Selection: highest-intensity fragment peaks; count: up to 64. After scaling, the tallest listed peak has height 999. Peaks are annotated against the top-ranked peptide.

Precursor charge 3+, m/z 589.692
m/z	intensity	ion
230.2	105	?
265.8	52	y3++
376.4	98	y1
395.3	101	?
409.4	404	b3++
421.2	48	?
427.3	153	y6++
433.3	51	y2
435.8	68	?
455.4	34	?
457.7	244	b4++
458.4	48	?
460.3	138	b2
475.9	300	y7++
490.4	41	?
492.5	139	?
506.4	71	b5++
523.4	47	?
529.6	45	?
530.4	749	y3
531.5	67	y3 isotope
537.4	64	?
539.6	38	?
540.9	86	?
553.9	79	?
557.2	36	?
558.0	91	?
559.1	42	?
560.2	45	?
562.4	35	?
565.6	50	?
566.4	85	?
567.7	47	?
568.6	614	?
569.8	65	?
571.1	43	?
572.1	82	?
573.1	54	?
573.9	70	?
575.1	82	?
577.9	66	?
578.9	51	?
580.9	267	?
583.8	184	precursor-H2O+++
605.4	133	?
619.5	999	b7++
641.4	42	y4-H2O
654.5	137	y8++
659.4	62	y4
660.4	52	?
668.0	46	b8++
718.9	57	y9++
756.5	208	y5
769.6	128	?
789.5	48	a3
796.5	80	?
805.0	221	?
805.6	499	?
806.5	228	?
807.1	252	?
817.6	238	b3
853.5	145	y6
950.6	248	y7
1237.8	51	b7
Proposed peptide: [TMT6plex]-TEK[TMT6plex]PPPEPGK[TMT6plex] 99%
Mods: a TMT 6/10/11-plex tag on the N-terminus, a TMT 6/10/11-plex tag on K3 and a TMT 6/10/11-plex tag on K10
Molecular formula: C72[13C]12H138N15[15N]3O22
Bond coverage: 9 of 9
Protein: Histone-lysine N-methyltransferase NSD2 (NSD2, O96028)
Location: 1338-1347
Taxon: Homo sapiens
Measured neutral mass: 1766.054 Da
Order not shown by the fragments: none

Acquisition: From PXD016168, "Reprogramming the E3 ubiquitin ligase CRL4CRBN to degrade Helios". Origin (species): Homo sapiens. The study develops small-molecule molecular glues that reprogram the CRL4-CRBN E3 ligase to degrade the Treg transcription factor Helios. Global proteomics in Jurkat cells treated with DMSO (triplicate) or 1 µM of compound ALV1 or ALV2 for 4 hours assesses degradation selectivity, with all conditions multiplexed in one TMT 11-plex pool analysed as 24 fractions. Urea lysis, reduction/alkylation, methanol/chloroform precipitation, LysC/trypsin digestion, TMT 11-plex labelling, high-pH reversed-phase fractionation into 24 pooled fractions; nanoLC 190 min gradient on Orbitrap Fusion Lumos. Experimental condition: run type: fraction series; strain: Jurkat; material: cells; health: T-cell acute lymphoblastic leukemia cell line; time: 4 hours; tmt channels: vehicle (DMSO) x3, ALV1 1 µM, ALV2 1 µM; fraction: 16. The proteins were cleaved with trypsin. Instrument and fragmentation method: Orbitrap Fusion Lumos, CID. Fragments were measured at unit resolution, so match them within 0.5 m/z.